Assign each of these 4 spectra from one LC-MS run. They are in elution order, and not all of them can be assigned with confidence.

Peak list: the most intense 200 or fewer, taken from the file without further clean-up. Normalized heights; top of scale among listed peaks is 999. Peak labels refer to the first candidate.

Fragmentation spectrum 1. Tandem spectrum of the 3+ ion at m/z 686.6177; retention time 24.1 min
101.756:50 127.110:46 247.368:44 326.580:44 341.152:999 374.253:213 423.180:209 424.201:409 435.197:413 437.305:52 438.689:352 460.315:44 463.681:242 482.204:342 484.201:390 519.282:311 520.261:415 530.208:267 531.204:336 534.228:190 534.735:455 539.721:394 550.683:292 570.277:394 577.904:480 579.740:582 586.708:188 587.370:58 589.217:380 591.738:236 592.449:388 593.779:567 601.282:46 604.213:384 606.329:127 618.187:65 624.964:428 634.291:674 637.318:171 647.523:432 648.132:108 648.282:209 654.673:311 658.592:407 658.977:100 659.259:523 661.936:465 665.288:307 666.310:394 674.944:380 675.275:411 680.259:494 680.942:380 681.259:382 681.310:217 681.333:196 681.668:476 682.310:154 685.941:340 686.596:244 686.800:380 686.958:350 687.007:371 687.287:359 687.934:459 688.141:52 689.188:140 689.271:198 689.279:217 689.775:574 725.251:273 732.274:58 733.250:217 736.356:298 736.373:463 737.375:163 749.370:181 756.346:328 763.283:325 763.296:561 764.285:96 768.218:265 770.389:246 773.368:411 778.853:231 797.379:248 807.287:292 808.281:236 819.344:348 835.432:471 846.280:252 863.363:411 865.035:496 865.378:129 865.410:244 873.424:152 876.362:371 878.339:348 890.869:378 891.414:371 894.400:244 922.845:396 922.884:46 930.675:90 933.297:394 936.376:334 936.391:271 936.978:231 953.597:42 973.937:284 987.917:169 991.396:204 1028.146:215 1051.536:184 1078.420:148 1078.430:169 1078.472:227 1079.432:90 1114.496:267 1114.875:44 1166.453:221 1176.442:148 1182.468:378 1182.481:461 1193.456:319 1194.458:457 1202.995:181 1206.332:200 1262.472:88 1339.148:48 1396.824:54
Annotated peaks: 520.261 y4, 763.283 y5, 876.362 y6, 438.689 y6++, 991.396 y7, 1078.430 y8, 539.721 y8++, 1193.456 y9, 689.271 y11++, 936.391 y15++, 681.310 b5, 341.152 b5++, 865.410 b7, 534.228 b9++, 1182.481 b10, 591.738 b10++, 648.282 b11++, 531.204 y8-NH3++, 1176.442 y9-NH3, 1262.472 y10-H2O, 680.259 y11-H2O++, 424.201 b7-H2O++, 482.204 b8-NH3++, 680.942 p-NH3+++, 682.310 b5 isotope, 764.285 y5 isotope, 1079.432 y8 isotope, 1194.458 y9 isotope
First choice: WTHQQPSDSDLY(+79.97)QMNK
Est. probability: 0.99
Runners-up: none
Formula: C85H125N24O32PS | Bond coverage: 8 of 15 | Protein's organism: Homo sapiens

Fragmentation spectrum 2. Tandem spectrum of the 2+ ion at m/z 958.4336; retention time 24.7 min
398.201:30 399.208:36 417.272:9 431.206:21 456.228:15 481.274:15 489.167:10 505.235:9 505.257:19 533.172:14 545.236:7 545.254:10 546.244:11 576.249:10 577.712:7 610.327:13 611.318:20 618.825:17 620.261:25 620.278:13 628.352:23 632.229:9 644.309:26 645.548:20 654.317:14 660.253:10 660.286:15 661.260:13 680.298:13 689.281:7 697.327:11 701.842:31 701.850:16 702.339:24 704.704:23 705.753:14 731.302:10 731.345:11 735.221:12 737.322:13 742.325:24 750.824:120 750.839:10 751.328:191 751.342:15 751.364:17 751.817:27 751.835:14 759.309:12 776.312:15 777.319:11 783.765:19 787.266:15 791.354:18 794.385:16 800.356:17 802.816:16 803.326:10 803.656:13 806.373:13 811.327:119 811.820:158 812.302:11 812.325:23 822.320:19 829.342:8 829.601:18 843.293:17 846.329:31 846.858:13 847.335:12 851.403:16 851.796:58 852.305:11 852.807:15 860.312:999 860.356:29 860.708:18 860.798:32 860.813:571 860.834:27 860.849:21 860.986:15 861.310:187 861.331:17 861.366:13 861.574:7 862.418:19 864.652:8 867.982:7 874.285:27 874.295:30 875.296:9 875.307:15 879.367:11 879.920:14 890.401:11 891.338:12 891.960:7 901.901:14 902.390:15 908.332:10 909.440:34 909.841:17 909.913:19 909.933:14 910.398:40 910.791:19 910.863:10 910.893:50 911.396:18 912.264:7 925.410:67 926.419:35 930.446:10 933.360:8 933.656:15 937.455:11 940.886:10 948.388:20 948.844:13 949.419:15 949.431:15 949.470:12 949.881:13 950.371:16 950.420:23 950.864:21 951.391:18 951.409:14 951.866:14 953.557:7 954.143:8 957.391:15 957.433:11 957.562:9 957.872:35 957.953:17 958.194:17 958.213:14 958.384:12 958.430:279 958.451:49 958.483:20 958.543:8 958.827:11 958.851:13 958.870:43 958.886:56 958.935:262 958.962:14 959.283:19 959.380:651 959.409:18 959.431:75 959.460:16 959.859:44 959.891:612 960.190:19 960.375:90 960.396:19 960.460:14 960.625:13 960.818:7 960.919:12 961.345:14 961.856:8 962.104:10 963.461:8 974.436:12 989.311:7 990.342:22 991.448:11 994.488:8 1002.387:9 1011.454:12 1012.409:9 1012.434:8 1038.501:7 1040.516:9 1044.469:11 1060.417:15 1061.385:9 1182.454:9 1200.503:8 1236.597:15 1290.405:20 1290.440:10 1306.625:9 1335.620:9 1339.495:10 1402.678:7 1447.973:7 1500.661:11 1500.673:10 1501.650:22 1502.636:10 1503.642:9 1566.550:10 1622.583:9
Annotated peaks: 697.327 y6, 925.410 y8, 1038.501 y9, 1236.597 y11, 1500.661 y13, 750.824 y13++, 800.356 y14++, 991.448 b9, 680.298 y6-NH3, 1402.678 y13-H3PO4, 701.842 y13-H3PO4++, 742.325 y13-NH3++, 751.364 y14-H3PO4++, 791.354 y14-H2O++, 398.201 b4-H2O, 759.309 b7-H2O, 860.356 b8-H2O, 974.436 b9-NH3, 909.440 p-H3PO4++, 949.431 p-H2O++, 958.430 p++, 702.339 y13-H3PO4++ isotope, 751.328 y13++ isotope, 909.933 p-H3PO4++ isotope, 926.419 y8 isotope
First choice: SQTVPS(+79.97)PTINNSGQYSR
Est. probability: 0.90
Runners-up: none
Formula: C76H123N24O32P | Bond coverage: 6 of 16 | Protein's organism: Homo sapiens

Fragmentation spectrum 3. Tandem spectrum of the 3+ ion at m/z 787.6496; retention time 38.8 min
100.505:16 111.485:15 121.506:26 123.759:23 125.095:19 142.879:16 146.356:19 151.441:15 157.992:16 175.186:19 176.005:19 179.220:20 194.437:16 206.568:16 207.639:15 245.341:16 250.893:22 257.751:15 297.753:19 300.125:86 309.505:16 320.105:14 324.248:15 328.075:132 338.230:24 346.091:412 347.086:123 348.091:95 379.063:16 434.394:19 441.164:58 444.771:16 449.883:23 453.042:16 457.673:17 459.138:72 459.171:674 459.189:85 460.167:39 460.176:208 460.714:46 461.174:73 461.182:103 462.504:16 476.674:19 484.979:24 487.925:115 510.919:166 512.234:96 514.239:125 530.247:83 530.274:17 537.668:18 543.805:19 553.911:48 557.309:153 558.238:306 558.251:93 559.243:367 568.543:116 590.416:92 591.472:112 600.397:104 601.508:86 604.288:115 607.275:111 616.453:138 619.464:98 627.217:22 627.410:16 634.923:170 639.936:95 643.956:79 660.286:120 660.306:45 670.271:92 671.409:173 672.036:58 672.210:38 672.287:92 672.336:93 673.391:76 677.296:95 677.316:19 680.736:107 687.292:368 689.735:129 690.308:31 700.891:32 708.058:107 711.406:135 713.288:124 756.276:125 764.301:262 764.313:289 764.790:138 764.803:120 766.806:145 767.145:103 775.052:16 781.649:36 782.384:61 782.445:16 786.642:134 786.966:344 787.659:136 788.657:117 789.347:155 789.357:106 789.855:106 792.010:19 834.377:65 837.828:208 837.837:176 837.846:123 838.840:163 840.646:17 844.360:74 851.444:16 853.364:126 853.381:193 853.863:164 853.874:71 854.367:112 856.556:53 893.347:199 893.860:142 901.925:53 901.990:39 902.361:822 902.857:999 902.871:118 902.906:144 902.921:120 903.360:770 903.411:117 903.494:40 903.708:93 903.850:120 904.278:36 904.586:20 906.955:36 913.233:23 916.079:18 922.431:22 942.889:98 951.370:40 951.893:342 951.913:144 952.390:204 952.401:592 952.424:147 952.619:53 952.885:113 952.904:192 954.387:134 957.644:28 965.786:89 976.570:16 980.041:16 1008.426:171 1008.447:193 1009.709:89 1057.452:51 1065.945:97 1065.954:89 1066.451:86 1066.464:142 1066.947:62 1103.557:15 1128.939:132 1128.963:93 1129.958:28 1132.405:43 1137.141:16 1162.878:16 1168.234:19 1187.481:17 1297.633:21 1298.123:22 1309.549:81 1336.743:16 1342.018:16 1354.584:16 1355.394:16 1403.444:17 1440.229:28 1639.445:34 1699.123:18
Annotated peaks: 557.309 y4, 672.336 y5, 764.301 y12++, 837.837 y13++, 902.361 y14++, 951.893 y15++, 1008.426 y16++, 1065.945 y17++, 346.091 b3, 459.171 b4, 558.238 b5, 687.292 b6, 853.364 y14-H3PO4++, 893.347 y14-H2O++, 893.860 y14-NH3++, 902.906 y15-H3PO4++, 942.889 y15-H2O++, 1057.452 y17-NH3++, 328.075 b3-H2O, 441.164 b4-H2O, 530.247 a5, 781.649 p-H2O+++, 460.176 b4 isotope, 461.182 b4 2nd isotope, 764.803 y12++ isotope, 853.863 y14-H3PO4++ isotope, 854.367 y14-H3PO4++ 2nd isotope, 902.857 y14++ isotope, 903.411 y15-H3PO4++ isotope, 952.390 y15++ isotope, 952.401 y15++ isotope, 1066.451 y17++ isotope, 1066.947 y17++ 2nd isotope
First choice: DDDLVEFSDLES(+79.97)EDDERPR
Est. probability: 0.55
Runners-up: DDDLVEFS(+79.97)DLESEDDERPR (0.35)
The site of the modification is ambiguous.
Protein's organism: Homo sapiens

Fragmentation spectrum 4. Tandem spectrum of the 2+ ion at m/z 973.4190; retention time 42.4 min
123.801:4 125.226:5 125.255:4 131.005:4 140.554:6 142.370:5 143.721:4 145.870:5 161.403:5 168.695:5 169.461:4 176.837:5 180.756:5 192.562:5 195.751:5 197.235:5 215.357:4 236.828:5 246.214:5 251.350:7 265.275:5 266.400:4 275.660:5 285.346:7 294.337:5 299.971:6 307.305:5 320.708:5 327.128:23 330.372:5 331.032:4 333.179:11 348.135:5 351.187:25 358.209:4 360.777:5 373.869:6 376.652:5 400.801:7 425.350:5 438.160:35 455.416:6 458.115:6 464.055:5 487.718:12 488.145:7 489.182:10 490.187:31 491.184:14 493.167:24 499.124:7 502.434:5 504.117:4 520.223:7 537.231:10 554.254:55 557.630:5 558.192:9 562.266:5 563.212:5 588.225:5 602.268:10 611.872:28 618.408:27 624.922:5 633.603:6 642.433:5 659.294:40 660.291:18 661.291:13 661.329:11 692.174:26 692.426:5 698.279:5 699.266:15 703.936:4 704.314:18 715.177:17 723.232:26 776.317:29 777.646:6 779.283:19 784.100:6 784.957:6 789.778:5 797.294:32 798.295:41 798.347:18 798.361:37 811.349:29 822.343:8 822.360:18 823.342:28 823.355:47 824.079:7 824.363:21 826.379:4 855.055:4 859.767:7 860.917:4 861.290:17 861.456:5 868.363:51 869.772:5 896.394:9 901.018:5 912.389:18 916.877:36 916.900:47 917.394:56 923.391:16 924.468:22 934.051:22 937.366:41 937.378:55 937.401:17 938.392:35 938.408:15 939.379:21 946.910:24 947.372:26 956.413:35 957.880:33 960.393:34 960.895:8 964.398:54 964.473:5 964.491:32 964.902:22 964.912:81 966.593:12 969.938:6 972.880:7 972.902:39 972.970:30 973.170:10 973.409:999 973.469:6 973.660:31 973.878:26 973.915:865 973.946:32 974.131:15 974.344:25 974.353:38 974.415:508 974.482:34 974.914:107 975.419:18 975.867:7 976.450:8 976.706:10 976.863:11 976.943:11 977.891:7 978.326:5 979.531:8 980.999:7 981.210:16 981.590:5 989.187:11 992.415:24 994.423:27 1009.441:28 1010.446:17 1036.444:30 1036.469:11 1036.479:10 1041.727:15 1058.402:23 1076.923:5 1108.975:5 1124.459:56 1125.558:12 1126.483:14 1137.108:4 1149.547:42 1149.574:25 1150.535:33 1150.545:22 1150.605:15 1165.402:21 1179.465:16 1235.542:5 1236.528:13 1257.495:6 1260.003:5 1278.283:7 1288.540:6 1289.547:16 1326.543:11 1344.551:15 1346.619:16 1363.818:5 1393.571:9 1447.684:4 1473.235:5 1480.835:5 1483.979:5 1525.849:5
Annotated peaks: 489.182 y3, 602.268 y4, 659.294 y5, 822.360 y6, 937.378 y7, 1036.444 y8, 1149.547 y9, 327.128 b3, 554.254 b5, 797.294 b6, 1009.441 b8, 1124.459 b9, 1344.551 b11, 438.160 b4-NH3, 537.231 b5-NH3, 779.283 b6-H2O, 992.415 b8-NH3, 1326.543 b11-H2O, 964.398 p-H2O++, 964.912 p-NH3++, 973.409 p++, 660.291 y5 isotope, 661.291 y5 2nd isotope, 964.902 p-H2O++ isotope, 1010.446 b8 isotope, 1150.545 y9 isotope
First choice: NPDQVY(+79.97)LVDYGLAY(+79.97)R
Est. probability: 0.90
Runners-up: none
Formula: C82H122N20O31P2 | Bond coverage: 9 of 14 | Protein's organism: Homo sapiens

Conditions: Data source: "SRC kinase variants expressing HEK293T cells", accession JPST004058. This sample is of Homo sapiens origin. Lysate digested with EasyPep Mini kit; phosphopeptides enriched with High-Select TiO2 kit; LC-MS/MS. Sample details: strain: HEK293T; material: cell lysate; extract: TiO2 phosphopeptide enrichment. Enzymatic digestion was performed using trypsin.